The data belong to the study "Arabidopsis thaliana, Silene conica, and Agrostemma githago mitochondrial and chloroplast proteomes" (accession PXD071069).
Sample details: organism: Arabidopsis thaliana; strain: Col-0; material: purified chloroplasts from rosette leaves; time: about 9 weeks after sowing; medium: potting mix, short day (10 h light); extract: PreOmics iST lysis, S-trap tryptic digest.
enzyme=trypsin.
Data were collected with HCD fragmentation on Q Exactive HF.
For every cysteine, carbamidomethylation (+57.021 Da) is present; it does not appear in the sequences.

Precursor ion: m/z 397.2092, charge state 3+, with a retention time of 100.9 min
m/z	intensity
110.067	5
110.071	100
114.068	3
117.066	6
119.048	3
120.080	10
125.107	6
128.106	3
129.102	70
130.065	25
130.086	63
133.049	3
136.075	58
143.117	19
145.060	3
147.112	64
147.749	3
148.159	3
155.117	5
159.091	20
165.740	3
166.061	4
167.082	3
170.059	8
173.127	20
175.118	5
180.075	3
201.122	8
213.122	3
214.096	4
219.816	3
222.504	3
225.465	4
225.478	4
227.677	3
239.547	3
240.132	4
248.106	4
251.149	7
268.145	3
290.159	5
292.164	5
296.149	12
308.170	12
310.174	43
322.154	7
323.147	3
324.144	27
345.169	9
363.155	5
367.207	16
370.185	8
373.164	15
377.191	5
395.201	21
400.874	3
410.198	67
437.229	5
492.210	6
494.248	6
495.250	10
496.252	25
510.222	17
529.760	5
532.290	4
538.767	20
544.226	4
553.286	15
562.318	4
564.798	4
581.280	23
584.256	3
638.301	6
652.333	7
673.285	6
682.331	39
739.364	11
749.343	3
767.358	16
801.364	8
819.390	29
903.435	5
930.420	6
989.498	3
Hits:
1. LSGIHWWYK: 0.99
Mods: none
Intensity explained: 71%
Backbone bonds with an ion: 7 of 8
Neutral mass: 1188.606 Da
Order not shown by the fragments: G3-I4
Fragment matches:
110.071	Imm-H
117.066	internal-SG-CO
129.102	y1-H2O
130.086	y1-NH3
136.075	Imm-Y
145.060	internal-SG
147.112	y1
159.091	Imm-W
173.127	a2
201.122	b2
240.132	b3-H2O
251.149	internal-IH
292.164	y2-H2O
296.149	internal-HW-CO
308.170	internal-GIH
310.174	y2
324.144	internal-HW
345.169	internal-WW-CO
373.164	internal-WW
395.201	internal-SGIH
410.198	y5++
437.229	internal-IHW
494.248	internal-GIHW
495.250	y7++
496.252	y3
510.222	internal-HWW
529.760	y8-H2O++
538.767	y8++
673.285	internal-HWWY
682.331	y4
819.390	y5
989.498	y7